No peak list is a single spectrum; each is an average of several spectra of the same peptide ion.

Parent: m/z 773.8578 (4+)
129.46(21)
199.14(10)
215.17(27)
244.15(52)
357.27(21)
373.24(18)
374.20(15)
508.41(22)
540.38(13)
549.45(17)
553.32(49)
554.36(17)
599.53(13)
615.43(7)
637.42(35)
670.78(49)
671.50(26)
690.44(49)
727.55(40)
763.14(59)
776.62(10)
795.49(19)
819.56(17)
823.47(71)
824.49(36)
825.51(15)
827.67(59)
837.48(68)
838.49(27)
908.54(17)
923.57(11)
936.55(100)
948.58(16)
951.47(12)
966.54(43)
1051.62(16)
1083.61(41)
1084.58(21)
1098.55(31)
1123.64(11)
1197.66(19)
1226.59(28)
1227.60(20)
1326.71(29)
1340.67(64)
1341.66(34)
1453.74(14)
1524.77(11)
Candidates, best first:
- VDGVHEWIFNELEAINEMEFHYQDK (confidence 0.99)
Formula: C140H198N34O44S
Monoisotopic mass: 3091.4022 Da
Cleavages seen: 18 of 24
Order not fixed by the main ion series: V1-D2, G3-H5, Y22-K25
Fragment ions: y4 at 553.32, y5 at 690.44, y6 at 837.48, y7 at 966.54, y8(2+) at 549.45, y9 at 1226.59, y10 at 1340.67, y11 at 1453.74, y11(2+) at 727.55, y12 at 1524.77, y12(2+) at 763.14, y13(2+) at 827.67, b2 at 215.17, b5 at 508.41, b6 at 637.42, b7 at 823.47, b8 at 936.55, b9 at 1083.61, b10 at 1197.66, b10(2+) at 599.53, b11 at 1326.71, y3-NH3 at 373.24, a3 at 244.15, a7 at 795.49, y16(3+) or y10(2+) at 670.78, y19(3+) or y6-H2O at 819.56, a8 or y21(3+) at 908.54, y15(2+) or y7-H2O at 948.58, y4 13C at 554.36, b7 13C at 824.49, y6 13C at 838.49, b9 13C at 1084.58, y9 13C at 1227.60, y10 13C at 1341.66

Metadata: The sample derives from Zea mays. Precursor fragmentation: HCD. Low-resolution MS/MS; allow 0.5 m/z on fragment masses.